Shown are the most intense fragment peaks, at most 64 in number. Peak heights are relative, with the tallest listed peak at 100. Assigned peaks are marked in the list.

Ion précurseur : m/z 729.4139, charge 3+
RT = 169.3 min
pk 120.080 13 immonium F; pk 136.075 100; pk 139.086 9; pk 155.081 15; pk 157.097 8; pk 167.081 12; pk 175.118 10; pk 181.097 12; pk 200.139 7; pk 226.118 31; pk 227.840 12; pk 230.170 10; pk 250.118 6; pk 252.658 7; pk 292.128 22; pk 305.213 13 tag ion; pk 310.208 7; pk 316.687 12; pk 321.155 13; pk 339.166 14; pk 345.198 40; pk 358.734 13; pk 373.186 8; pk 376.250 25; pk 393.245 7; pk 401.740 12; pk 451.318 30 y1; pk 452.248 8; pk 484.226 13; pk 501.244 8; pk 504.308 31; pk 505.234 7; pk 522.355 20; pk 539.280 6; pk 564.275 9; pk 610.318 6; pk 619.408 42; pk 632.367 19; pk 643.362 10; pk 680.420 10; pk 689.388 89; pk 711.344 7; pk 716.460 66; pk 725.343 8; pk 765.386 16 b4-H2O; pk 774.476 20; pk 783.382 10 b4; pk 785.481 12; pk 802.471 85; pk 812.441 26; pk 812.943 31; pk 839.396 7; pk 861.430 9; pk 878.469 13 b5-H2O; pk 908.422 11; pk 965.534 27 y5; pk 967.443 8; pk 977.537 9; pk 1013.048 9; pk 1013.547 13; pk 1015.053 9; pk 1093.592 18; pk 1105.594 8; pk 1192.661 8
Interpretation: [TMTpro]-DFTDLIVINEDRK[TMTpro]
Assignment confidence: 90%
Intensity explained: 10% | Backbone bonds with an ion: 3 of 12 | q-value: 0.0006 | Source protein: Ribosome production factor 1 (RPF1, Q9H9Y2) | Organism: Homo sapiens | Measured neutral mass: 2185.220 Da | Residues whose order the peaks leave open: D1-D4, L5-I8, N9-R12

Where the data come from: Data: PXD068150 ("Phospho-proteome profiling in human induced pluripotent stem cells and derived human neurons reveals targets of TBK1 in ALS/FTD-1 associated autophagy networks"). Taxon: Homo sapiens. Sample details: method: TMTpro 18-plex, Orbitrap HCD MS2. The peptides result from digestion with trypsin. Fragmented by HCD.